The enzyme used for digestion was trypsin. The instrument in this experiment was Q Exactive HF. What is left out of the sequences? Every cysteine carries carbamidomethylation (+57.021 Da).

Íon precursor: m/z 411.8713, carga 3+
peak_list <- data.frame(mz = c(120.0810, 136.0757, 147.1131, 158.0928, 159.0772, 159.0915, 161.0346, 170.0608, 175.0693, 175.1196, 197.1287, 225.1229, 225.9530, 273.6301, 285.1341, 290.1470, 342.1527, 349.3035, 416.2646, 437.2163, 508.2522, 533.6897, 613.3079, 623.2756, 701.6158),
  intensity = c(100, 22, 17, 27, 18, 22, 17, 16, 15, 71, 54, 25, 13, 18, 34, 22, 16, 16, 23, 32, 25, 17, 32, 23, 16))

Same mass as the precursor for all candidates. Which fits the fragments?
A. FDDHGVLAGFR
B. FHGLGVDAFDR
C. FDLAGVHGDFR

FHGLGVDAFDR, candidate B. Matches (b and y ions) = 1 for A, 7 for B and 2 for C.

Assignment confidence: 99%
Labelled peaks: 120.08 (imm F), 158.09 (y(1)-NH3), 175.12 (y(1)), 285.13 (b(2)), 290.15 (y(2)), 342.15 (b(3)), 437.22 (y(3)), 508.25 (y(4)), 623.28 (y(5))